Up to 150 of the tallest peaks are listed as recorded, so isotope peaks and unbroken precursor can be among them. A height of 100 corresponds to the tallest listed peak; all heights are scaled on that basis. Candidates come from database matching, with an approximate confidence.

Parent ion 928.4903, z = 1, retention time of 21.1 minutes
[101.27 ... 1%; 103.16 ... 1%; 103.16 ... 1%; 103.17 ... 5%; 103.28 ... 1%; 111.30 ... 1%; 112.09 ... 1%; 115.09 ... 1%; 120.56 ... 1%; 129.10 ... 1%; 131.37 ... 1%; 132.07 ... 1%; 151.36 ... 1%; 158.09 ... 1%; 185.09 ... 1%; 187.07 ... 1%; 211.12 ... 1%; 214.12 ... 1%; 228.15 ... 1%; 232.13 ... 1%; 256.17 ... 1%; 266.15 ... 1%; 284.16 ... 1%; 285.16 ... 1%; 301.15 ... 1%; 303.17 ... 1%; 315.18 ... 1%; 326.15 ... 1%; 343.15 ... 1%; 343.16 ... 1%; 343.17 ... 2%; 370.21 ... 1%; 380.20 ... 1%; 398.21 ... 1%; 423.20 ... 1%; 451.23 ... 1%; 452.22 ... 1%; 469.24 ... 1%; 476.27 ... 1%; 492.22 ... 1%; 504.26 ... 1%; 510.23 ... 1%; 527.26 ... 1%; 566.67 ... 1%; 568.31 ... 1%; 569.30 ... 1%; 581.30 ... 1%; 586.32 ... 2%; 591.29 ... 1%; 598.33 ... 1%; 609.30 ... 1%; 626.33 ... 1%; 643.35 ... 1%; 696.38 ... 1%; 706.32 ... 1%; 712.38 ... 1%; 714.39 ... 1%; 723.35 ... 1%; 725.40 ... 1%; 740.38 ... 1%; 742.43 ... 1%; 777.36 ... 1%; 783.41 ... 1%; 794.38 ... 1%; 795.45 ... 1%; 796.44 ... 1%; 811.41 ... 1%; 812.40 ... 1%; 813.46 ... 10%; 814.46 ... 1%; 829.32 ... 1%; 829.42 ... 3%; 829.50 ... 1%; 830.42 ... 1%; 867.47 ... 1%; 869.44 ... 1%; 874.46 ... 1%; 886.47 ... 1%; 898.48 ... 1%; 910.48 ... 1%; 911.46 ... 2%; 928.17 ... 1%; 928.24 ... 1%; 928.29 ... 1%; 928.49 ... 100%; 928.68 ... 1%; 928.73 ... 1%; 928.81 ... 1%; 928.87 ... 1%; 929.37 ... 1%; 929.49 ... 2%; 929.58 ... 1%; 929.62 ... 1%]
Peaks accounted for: 112.09: R-NH3 immonium, 185.09: internal PS, 187.07: b2+, 214.12: internal VN, 228.15: internal AR, 266.15: internal PSV-H2O, 284.16: internal PSV, 285.16: y3-H2O+, 301.15: internal SVN, 303.17: y3+, 315.18: a3+, 343.17: b3+, 398.21: internal PSVN, 423.20: b4-NH3+, 469.24: internal PSVNA, 510.23: b5-NH3+, 527.26: b5+, 568.31: y6-H2O+, 569.30: y6-NH3+, 586.32: y6+, 598.33: a6+, 609.30: b6-NH3+, 626.33: b6+, 712.38: a7+, 723.35: b7-NH3+, 725.40: y7-NH3+, 740.38: b7+, 742.43: y7+, 783.41: a8+, 794.38: b8-NH3+, 795.45: y8-H2O+, 796.44: y8-NH3+, 811.41: b8+, 813.46: y8+, 814.46: y8+ M+1, 910.48: precursor-H2O+, 911.46: precursor-NH3+, 928.49: precursor+
Matches:
* DARPSVNAV, confident
Formula: C38H65N13O14; Monoisotopic mass: 927.4774 Da; Error: +6.1 ppm; Share of listed intensity explained: 87%; Bonds covered: 7 of 8; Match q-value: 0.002; Order taken from the database: P4-S5

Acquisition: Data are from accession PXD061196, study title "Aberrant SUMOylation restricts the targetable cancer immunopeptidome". Sample origin: Homo sapiens. Conditions of this sample: strain: Karpas-1106P; material: cells (cell line); health: primary mediastinal large B-cell lymphoma; extract: HLA class-I bound peptides (W6/32 immunopurification). No protease step here; the peptides were measured undigested. The peptide ions were fragmented by HCD; the mass spectrometer was Q Exactive.